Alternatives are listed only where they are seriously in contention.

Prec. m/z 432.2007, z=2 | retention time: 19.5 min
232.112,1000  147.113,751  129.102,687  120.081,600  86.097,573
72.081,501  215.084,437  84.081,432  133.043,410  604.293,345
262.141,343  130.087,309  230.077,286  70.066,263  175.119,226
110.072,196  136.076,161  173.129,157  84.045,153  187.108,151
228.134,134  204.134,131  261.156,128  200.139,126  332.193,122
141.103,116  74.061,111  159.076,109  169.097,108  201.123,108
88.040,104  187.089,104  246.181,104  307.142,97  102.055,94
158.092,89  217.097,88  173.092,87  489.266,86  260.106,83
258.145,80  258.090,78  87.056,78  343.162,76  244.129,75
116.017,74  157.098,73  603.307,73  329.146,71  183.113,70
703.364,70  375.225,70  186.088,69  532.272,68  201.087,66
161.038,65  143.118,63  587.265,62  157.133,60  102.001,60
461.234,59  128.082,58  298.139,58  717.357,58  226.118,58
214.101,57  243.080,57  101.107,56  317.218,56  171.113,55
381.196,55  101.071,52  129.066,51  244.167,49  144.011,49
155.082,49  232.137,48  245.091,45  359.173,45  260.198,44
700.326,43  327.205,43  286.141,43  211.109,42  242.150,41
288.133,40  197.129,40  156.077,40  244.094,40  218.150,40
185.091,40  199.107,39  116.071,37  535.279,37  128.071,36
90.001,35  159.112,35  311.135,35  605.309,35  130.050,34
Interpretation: C(cam)VDNLDK (prob. 0.99)
Modifications: carbamidomethylation on C1
Explained intensity: 46%
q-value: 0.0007
Protein: Protein F37C4.5 (CELE_ZK1055.7, O76449)
Organism: Caenorhabditis elegans
Order not fixed by the main ion series: none
Peak annotations: [(72.081, "immonium V"), (84.081, "immonium K-NH3"), (86.097, "immonium L/I"), (87.056, "immonium N"), (88.040, "immonium D"), (101.107, "immonium K"), (129.102, "y_1-H2O"), (130.087, "y_1-NH3"), (133.043, "a_1"), (147.113, "y_1"), (232.112, "a_2"), (244.129, "y_2-H2O"), (260.106, "b_2"), (262.141, "y_2"), (329.146, "VDN internal"), (343.162, "DNL internal"), (375.225, "y_3"), (489.266, "y_4"), (587.265, "y_5-NH3"), (604.293, "y_5"), (703.364, "y_6")]

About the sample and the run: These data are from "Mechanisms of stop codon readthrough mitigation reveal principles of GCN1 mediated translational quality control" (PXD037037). The study covers Caenorhabditis elegans and Homo sapiens. The peptides result from digestion with trypsin. The instrument in this experiment was Q Exactive HF; ions were fragmented by HCD.